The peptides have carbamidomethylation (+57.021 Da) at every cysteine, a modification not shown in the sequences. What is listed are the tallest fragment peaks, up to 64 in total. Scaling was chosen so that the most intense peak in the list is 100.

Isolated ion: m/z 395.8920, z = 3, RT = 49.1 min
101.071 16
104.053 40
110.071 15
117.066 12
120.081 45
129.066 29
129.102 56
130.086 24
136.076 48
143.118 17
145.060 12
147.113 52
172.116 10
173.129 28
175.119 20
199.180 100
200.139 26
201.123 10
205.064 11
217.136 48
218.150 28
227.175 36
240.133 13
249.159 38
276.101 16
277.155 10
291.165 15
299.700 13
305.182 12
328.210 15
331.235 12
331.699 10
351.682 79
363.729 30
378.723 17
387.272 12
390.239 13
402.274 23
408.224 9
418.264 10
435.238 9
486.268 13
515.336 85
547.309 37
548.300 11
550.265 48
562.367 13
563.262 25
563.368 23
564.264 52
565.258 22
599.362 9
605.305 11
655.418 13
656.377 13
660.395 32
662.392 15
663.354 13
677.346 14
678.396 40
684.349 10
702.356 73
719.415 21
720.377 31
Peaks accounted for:
- 147.113: y1
- 605.305: y5
- 702.356: y6
- 351.682: y6 2+
- 408.224: y7 2+
- 145.060: b2
- 129.102: y1-H2O
- 130.086: y1-NH3
- 684.349: y6-H2O
- 240.133: b3-H2O
- 117.066: a2
- 110.071: H immonium
- 136.076: Y immonium
Peptide candidates:
1. GSILLPGHTYK (near certain, 99%)
Formula: C55H88N14O15; Error: -1.0 ppm; Matched intensity: 25%; Bonds covered: 5 of 10; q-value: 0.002; Precursor neutral mass: 1184.654 Da

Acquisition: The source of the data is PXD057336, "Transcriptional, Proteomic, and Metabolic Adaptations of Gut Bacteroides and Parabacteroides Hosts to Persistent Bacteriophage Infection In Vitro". enzyme=trypsin. Note that the data were acquired on Orbitrap Exploris 480 with HCD fragmentation.